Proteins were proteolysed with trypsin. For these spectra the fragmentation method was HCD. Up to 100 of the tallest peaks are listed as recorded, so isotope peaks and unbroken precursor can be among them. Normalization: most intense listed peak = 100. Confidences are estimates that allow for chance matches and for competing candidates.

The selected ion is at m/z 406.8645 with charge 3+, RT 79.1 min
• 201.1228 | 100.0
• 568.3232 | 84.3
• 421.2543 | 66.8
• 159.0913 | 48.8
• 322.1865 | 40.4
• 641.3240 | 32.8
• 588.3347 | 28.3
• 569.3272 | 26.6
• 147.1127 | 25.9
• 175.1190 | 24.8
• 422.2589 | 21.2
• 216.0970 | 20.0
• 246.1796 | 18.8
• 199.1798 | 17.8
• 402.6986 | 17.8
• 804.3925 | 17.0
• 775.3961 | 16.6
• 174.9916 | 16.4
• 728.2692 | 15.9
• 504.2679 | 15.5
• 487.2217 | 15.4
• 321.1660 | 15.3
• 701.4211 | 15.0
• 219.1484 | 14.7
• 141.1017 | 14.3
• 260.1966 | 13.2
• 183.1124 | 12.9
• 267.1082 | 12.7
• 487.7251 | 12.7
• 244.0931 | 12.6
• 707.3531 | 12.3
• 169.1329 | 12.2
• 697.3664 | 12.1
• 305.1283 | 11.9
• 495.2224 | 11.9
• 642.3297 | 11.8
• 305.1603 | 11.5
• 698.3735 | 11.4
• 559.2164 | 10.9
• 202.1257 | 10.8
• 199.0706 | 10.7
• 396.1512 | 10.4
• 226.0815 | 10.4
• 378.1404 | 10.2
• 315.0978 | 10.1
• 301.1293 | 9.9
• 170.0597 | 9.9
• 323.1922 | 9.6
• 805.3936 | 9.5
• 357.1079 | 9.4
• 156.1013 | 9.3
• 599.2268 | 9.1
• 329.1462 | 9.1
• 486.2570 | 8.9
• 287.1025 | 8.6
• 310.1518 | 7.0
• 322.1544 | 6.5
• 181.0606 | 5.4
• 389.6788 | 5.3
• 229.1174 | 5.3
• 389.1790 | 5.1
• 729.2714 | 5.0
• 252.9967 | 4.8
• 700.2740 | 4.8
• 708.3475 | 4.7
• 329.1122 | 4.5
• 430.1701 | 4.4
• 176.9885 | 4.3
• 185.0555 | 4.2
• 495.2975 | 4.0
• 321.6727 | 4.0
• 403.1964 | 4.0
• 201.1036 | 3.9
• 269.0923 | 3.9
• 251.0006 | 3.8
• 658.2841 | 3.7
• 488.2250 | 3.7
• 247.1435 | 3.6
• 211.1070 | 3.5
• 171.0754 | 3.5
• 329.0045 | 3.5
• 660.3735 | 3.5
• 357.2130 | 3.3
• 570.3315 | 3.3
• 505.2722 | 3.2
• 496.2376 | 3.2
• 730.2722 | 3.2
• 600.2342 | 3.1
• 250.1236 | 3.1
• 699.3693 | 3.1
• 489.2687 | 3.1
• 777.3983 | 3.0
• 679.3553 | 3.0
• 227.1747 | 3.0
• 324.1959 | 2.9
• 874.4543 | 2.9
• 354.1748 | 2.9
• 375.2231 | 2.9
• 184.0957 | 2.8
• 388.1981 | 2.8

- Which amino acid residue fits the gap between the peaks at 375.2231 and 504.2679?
  Spacing 129.0448 -> glutamate (E), residue mass 129.0426.

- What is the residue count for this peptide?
  Residues: 9.

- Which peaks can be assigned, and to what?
  147.1127 (y1 +K), 246.1796 (y2 +V), 375.2231 (y3 +E), 504.2679 (y4 +E), 641.3240 (y5 +H), 321.1660 (y5++), 804.3925 (y6 +Y), 402.6986 (y6++), 229.1174 (b2 +DL), 357.2130 (y3-H2O), 486.2570 (y4-H2O), 487.2217 (y7-NH3++), 211.1070 (b2-H2O), 201.1228 (a2), 378.1404 (HEE-H2O internal), 396.1512 (HEE internal), 430.1701 (YHE internal), 495.2224 (HEEV internal), 559.2164 (YHEE internal), 159.0913 (imm. W), 202.1257 (a2 13C), 403.1964 (y6++ 13C), 487.7251 (y7-NH3++ 13C), 488.2250 (y7-NH3++ 13C2), 505.2722 (y4 13C), 642.3297 (y5 13C), 805.3936 (y6 13C)

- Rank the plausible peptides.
  - DLWYHEEVK (very high)